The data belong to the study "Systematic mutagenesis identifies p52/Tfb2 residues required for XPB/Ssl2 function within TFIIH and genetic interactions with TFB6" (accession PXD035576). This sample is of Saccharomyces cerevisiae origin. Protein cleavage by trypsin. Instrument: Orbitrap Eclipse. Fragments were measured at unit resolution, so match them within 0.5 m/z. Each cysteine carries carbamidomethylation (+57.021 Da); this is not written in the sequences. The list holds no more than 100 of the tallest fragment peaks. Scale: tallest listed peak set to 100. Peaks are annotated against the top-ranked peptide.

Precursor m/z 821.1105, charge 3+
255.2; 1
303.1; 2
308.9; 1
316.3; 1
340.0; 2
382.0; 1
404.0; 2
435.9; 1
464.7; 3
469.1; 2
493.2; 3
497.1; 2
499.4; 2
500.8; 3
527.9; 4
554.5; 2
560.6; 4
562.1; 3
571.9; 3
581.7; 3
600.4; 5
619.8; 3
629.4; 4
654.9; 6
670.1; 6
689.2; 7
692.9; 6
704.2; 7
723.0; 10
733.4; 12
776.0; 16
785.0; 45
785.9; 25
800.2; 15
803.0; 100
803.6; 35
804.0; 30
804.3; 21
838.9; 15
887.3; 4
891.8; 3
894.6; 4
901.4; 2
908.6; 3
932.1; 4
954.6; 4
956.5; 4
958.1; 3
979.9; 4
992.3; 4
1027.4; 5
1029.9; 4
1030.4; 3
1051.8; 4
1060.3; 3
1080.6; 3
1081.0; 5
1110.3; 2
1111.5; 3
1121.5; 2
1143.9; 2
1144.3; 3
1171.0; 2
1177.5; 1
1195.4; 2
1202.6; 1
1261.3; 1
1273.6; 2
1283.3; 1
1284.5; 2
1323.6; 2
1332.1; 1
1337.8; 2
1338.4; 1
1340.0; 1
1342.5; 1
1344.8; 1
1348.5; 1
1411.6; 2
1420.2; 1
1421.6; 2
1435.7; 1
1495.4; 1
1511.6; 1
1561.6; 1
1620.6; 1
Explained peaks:
y_2 +QR 303.1
y_6 689.2
y_9++ +VVI 500.8
y_18++ 956.5
y_19++ +F 1030.4
b_19++ 979.9
Match: SSDLFALALDDLSIVVIDAVTQR, 90%
Modifications: none
Formula: C109H181N27O37
Monoisotopic mass: 2460.3112 Da
Intensity explained: 4%
Backbone bonds with an ion: 6 of 22
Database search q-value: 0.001
Source protein: U3 small nucleolar RNA-associated protein 21 (UTP21, Q06078)
Location: 554-576